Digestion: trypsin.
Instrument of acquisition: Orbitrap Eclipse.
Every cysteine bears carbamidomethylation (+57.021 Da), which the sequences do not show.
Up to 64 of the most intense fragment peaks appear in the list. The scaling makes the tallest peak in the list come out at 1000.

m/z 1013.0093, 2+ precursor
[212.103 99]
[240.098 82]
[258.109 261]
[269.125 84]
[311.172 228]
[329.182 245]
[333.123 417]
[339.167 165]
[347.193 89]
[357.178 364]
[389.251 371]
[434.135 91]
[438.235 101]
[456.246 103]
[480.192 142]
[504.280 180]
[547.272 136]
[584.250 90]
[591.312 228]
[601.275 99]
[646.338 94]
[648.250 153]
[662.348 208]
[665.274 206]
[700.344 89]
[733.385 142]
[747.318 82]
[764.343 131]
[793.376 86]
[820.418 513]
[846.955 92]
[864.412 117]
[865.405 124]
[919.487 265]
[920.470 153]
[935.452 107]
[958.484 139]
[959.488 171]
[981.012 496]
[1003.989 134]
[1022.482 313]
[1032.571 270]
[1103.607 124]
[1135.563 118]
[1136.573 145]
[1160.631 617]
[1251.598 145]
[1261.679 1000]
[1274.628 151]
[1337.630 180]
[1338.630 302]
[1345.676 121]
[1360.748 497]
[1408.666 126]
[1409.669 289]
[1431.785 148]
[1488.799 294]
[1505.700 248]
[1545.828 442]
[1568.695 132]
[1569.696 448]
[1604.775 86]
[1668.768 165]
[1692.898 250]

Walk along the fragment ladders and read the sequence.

With m/z 1013.0093 and charge 2+, the precursor has a neutral mass of 2024.004 Da.

Take water plus a proton (19.018) as the start and read the y series from the C-terminus:
y? 389.251: +370.233 = a gap, not read here
y? 504.280: +115.029 = tentatively D
y? 591.312: +87.032 = S
y? 662.348: +71.036 = A
y? 733.385: +71.037 = A
y? 820.418: +87.033 = S
y? 919.487: +99.069 = V
y? 1032.571: +113.084 = L/I
y? 1103.607: +71.036 = A
y? 1160.631: +57.024 = G
y? 1261.679: +101.048 = T
y? 1360.748: +99.069 = V
y? 1431.785: +71.037 = A
y? 1488.799: +57.014 = G
y? 1545.828: +57.029 = G
y? 1692.898: +147.070 = F
Beyond the last y ion, up to the whole peptide (MH+): 332.11 = a gap, not read here

The b-ion series, read from the N-terminus, with a start of 1.007 (one proton):
b? 333.123: +332.116 = a gap, not read here
b? 480.192: +147.069 = F
b? 665.274: +185.082 = a gap, perhaps A + N, or G + Q
b? 764.343: +99.069 = V

Putting the steps together: [332.116]FGGAVTGALVSAAS[115.029][370.233]. This is not a full sequence. I and L are not distinguished.

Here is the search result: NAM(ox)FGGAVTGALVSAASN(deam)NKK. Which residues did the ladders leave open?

Gap 332.116 -> NAM(ox) (332.115)
Gap 115.029 -> N(deam) (115.027)
Gap 370.233 -> NKK (370.233)
Calculated mass 2024.000 Da; observed 2024.004 Da.

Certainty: firm, 98%
Explained peaks: 269.125 b3-64; 329.182 internal-GAVT; 333.123 b3; 389.251 y3; 480.192 b4; 504.280 y4; 591.312 y5; 601.275 b7-64; 648.250 b7-17; 662.348 y6; 665.274 b7; 700.344 b8-64; 733.385 y7; 747.318 b8-17; 764.343 b8; 820.418 y8; 846.955 y18^2+; 919.487 y9; 920.470 y19^2+; 981.012 precursor-64^2+; 1032.571 y10; 1103.607 y11; 1160.631 y12; 1261.679 y13; 1274.628 b14-18; 1360.748 y14; 1431.785 y15; 1488.799 y16; 1545.828 y17; 1692.898 y18